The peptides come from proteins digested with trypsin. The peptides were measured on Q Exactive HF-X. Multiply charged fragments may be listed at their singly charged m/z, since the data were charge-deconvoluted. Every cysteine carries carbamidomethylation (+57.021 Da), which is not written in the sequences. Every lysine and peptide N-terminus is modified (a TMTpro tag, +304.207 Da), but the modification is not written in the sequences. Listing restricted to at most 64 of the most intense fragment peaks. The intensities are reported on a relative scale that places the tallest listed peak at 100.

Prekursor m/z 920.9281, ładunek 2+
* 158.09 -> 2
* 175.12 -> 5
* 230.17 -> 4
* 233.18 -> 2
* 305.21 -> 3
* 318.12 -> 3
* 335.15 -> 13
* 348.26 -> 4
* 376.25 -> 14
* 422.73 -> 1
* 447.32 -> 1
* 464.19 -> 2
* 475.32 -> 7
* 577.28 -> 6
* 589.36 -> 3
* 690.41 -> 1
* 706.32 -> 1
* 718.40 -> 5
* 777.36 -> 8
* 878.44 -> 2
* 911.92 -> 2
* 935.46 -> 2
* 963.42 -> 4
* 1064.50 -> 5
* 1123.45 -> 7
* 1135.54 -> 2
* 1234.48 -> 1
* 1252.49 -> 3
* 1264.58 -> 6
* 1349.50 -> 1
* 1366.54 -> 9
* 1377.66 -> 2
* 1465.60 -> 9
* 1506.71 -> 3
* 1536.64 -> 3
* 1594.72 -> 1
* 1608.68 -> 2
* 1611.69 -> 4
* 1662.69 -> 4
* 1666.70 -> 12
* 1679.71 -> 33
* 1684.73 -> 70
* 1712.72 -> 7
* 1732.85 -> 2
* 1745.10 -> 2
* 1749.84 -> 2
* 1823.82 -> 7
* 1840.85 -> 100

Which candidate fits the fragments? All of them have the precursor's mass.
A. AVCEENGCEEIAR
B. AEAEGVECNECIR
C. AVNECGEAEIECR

(C)

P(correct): 99%
Ion assignments:
- 175.12: y1
- 335.15: y2
- 464.19: y3
- 577.28: y4
- 706.32: y5
- 777.36: y6
- 963.42: y8
- 1123.45: y9
- 1252.49: y10
- 1366.54: y11
- 1465.60: y12
- 376.25: b1
- 475.32: b2
- 589.36: b3
- 718.40: b4
- 878.44: b5
- 935.46: b6
- 1064.50: b7
- 1135.54: b8
- 1264.58: b9
- 1377.66: b10
- 1506.71: b11
- 158.09: y1-NH3
- 318.12: y2-NH3
- 1234.48: y10-H2O
- 1349.50: y11-NH3
- 348.26: a1
- 447.32: a2
- 690.41: a4
- 911.92: precursor-H2O^2
- 1840.85: precursor
- 305.21: tag ion